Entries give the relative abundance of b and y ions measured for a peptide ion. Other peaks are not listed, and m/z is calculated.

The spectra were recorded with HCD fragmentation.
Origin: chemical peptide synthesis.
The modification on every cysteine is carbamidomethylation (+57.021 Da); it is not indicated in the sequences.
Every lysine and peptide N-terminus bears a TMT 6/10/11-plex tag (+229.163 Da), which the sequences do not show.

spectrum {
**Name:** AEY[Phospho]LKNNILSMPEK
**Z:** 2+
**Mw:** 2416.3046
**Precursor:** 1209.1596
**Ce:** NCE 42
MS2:
301.207/15% [b1]
376.276/58% [y1]
430.250/36% [b2]
505.318/7% [y2]
602.371/100% [y3]
673.280/22% [b3]
686.357/9% [b7 2+]
733.412/20% [y4]
742.899/7% [b8 2+]
786.364/12% [b4]
799.441/2% [b9 2+]
820.444/21% [y5]
933.528/11% [y6]
1046.612/3% [y7]
1143.622/4% [b5]
1160.655/7% [y8]
1257.664/5% [b6]
1274.698/3% [y9]
1371.707/6% [b7]
}

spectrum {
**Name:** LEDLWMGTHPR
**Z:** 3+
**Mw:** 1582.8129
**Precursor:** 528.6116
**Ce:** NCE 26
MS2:
175.119/7% [y1]
205.119/3% [y3 2+]
255.643/4% [y4 2+]
272.172/20% [y2]
284.154/11% [y5 2+]
343.254/3% [b1]
349.674/24% [y6 2+]
409.231/8% [y3]
442.713/11% [y7 2+]
472.297/3% [b2]
499.255/4% [y8 2+]
510.278/12% [y4]
567.300/99% [y5]
587.324/37% [b3]
656.831/5% [b9 2+]
698.340/69% [y6]
700.408/100% [b4]
884.420/9% [y7]
886.487/54% [b5]
1017.528/5% [b6]
1074.549/2% [b7]
1175.597/2% [b8]
}

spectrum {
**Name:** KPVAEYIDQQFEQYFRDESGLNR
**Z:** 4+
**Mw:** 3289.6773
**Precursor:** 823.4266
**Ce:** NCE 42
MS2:
175.119/46% [y1]
289.162/6% [y2]
294.218/28% [b1 2+]
342.744/10% [b2 2+]
392.278/35% [b3 2+]
427.797/34% [b4 2+]
459.267/7% [y4]
492.318/100% [b5 2+]
546.299/26% [y5]
573.850/55% [b6 2+]
587.428/41% [b1]
628.805/6% [y10 2+]
630.392/23% [b7 2+]
675.342/32% [y6]
687.905/52% [b8 2+]
692.834/11% [y11 2+]
751.935/11% [b9 2+]
757.355/6% [y12 2+]
783.549/3% [b3]
790.369/16% [y7]
815.964/6% [b10 2+]
830.889/7% [y13 2+]
854.586/6% [b4]
894.919/6% [y14 2+]
958.948/20% [y15 2+]
983.629/13% [b5]
1016.461/7% [y16 2+]
1073.003/3% [y17 2+]
1146.692/6% [b6]
1154.535/3% [y18 2+]
1304.109/3% [y21 2+]
1352.635/7% [y22 2+]
1374.803/2% [b8]
}

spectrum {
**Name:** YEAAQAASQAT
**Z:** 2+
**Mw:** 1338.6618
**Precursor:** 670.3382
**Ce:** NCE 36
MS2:
120.066/8% [y1]
191.103/4% [y2]
393.234/7% [b1]
522.276/22% [b2]
593.313/70% [b3]
664.350/85% [b4]
792.409/100% [b5]
863.446/62% [b6]
934.483/33% [b7]
1021.515/11% [b8]
1149.574/2% [b9]
}

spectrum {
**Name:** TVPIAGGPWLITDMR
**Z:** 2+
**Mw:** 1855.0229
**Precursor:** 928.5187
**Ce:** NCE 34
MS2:
175.119/10% [y1]
306.159/85% [y2]
331.218/65% [b1]
421.186/3% [y3]
430.286/100% [b2]
522.234/5% [y4]
527.339/3% [b3]
635.318/4% [y5]
640.423/14% [b4]
711.460/12% [b5]
713.879/3% [y13 2+]
748.402/3% [y6]
763.413/2% [y14 2+]
768.482/6% [b6]
825.503/13% [b7]
1031.534/5% [y8]
1088.556/4% [y9]
1108.635/5% [b9]
1145.577/15% [y10]
1216.614/14% [y11]
1221.719/5% [b10]
1329.698/4% [y12]
1334.803/3% [b11]
1426.751/83% [y13]
1435.851/1% [b12]
1525.820/9% [y14]
1550.878/11% [b13]
}

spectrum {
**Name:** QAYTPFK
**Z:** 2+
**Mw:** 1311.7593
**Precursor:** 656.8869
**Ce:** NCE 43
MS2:
358.229/100% [b1]
376.276/59% [y1]
429.266/74% [b2]
523.344/14% [y2]
592.329/46% [b3]
620.397/77% [y3]
693.377/20% [b4]
721.445/13% [y4]
884.508/4% [y5]
937.498/1% [b6]
955.545/4% [y6]
}

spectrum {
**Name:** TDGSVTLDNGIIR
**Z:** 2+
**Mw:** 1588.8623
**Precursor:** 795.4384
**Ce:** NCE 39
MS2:
175.119/50% [y1]
288.203/7% [y2]
331.218/15% [b1]
401.287/4% [y3]
446.245/47% [b2]
458.309/9% [y4]
503.266/10% [b3]
572.352/100% [y5]
590.298/27% [b4]
689.367/26% [b5]
790.414/18% [b6]
800.462/5% [y7]
901.510/6% [y8]
1018.525/20% [b8]
1132.568/4% [b9]
1144.632/22% [y11]
1189.590/7% [b10]
1259.659/3% [y12]
}